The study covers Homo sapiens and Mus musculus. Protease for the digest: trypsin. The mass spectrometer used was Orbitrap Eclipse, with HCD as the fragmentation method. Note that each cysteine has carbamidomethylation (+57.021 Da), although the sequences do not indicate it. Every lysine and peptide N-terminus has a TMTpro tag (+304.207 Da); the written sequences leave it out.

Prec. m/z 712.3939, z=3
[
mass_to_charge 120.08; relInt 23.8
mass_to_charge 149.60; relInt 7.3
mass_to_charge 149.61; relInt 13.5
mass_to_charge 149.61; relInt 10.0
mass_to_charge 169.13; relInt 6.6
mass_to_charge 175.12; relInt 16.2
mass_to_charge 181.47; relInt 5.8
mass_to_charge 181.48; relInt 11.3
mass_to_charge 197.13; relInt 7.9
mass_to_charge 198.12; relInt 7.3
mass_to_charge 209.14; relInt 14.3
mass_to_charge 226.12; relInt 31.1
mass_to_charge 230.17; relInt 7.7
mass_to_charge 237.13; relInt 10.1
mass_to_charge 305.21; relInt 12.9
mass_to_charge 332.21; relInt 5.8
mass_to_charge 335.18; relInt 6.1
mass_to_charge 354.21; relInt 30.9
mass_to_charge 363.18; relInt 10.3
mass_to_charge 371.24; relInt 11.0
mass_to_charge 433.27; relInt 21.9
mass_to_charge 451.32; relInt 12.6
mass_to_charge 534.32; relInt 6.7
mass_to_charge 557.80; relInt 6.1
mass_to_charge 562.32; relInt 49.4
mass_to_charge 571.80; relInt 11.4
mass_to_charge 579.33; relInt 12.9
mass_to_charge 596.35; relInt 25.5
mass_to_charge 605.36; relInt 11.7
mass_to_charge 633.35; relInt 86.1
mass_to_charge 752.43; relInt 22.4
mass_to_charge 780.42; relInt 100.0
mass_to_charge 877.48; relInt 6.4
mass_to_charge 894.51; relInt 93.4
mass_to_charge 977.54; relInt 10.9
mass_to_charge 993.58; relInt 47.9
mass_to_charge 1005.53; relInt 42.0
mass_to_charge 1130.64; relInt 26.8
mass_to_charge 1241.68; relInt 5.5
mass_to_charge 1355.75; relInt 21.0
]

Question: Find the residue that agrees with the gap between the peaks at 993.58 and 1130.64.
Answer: A residue mass of 137.06, that of histidine (H), matches the observed gap of 137.06.

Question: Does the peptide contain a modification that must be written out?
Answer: No, nothing to report.

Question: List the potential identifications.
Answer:
- QEAFPQHVLGQPQPVR	99%

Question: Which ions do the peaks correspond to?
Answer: imm F at 120.08 | int(PV-28) at 169.13 | y1 at 175.12 | int(PV) at 197.13 | int(PQ-28) at 198.12 | int(HV-28) at 209.14 | int(PQ) at 226.12 | int(HV) at 237.13 | intact tag at 305.21 | y3-17 at 354.21 | int(PQH) at 363.18 | y3 at 371.24 | b1 at 433.27 | a2 at 534.32 | b2 at 562.32 | b7^2 at 571.80 | y5-17 at 579.33 | y5 at 596.35 | a3 at 605.36 | b3 at 633.35 | a4 at 752.43 | b4 at 780.42 | b5 at 877.48 | y8 at 894.51 | a6 at 977.54 | y9 at 993.58 | b6 at 1005.53 | y10 at 1130.64 | y12 at 1355.75